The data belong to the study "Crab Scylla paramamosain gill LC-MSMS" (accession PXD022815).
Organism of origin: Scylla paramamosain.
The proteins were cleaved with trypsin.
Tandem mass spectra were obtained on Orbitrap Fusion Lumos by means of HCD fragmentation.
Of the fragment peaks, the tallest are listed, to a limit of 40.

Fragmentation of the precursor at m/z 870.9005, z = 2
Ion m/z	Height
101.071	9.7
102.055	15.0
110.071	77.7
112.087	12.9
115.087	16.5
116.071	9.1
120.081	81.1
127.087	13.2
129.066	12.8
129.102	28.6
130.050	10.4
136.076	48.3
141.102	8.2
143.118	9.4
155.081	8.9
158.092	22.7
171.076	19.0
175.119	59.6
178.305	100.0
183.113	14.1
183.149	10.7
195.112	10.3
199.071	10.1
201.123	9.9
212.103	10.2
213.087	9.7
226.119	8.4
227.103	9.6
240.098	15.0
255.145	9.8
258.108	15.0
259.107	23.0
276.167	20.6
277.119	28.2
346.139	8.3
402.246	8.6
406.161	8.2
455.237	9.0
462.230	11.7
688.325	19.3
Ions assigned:
175.119  y1 +R
276.167  y2 +T
462.230  y4 +GE
688.325  y6 +PE
130.050  b1 +[Acetyl]-S
277.119  b2 +F
406.161  b3 +E
158.092  y1-NH3
259.107  b2-H2O
102.055  a1
112.087  imm. R-NH3
120.081  imm. F
First choice: [Acetyl]-SFESTTSSALPEGETR (0.90)
Calculated mass: 1739.7850 Da
Precursor error: +0.8 ppm
Matched intensity: 38%
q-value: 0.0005
Protein: Sxl-2 (O3P69_018040, A0A6M4APN6)
Measured neutral mass: 1739.786 Da
Order not shown by the fragments: S4-L10, P11-E12, G13-E14